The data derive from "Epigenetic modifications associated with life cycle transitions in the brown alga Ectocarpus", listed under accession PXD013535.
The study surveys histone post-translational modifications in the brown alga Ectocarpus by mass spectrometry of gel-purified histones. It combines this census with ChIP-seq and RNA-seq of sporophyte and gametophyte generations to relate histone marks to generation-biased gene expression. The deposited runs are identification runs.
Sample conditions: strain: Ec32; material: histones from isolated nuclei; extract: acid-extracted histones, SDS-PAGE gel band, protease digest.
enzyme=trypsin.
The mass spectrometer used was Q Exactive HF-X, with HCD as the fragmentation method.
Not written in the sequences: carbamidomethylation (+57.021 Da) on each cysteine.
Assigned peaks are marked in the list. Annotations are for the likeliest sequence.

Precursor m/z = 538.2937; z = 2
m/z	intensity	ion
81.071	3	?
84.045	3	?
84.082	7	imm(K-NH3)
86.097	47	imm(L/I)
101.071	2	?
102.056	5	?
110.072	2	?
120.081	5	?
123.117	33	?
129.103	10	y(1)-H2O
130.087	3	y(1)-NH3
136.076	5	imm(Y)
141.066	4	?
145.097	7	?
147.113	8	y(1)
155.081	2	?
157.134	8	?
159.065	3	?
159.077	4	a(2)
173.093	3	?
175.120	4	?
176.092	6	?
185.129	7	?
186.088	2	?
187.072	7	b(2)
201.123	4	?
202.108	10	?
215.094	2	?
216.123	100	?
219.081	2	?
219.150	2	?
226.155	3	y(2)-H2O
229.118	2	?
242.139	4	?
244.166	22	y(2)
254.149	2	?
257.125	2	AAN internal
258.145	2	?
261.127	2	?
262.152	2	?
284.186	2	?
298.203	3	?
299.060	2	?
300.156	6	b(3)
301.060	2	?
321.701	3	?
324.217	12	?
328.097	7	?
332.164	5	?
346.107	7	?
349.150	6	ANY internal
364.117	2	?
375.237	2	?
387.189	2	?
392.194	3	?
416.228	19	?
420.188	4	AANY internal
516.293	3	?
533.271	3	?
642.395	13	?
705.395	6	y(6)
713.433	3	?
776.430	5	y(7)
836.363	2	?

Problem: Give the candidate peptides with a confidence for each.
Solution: ADLAANYIPK (0.99)

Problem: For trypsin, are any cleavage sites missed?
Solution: Count: 0.

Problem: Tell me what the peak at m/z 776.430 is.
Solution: The peak at m/z 776.430 comes from y(7), that is, the last 7 residues (AANYIPK), charge 1+.